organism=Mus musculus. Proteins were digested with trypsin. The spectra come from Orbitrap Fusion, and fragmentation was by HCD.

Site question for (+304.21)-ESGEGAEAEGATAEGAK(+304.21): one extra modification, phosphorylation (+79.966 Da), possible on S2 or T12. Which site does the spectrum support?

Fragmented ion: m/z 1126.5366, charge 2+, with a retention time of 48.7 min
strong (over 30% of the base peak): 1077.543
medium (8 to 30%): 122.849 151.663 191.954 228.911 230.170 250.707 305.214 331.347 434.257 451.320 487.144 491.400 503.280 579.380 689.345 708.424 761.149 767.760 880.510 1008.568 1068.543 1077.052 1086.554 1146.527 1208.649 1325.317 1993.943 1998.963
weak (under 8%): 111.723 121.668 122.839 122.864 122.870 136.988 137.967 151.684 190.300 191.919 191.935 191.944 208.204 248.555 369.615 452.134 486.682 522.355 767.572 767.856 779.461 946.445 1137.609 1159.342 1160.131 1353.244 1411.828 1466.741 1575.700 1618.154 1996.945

Checked against y6 at 880.510, y8 at 1008.568 and y10 at 1208.649: S2 fits, no fit for T12. Modification site S2, peptide (+304.21)-ES(+79.97)GEGAEAEGATAEGAK(+304.21).

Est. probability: 0.99
Interpreted peaks:
- y1, 451.320
- y2, 522.355
- y3, 579.380
- y4, 708.424
- y5, 779.461
- y6, 880.510
- y8, 1008.568
- y9, 1137.609
- y10, 1208.649
- b1, 434.257
- b2-H3PO4, 503.280
- b4-H3PO4, 689.345
- b7-H3PO4, 946.445
- b9-H3PO4, 1146.527
- precursor-H3PO4++, 1077.543
- intact tag, 305.214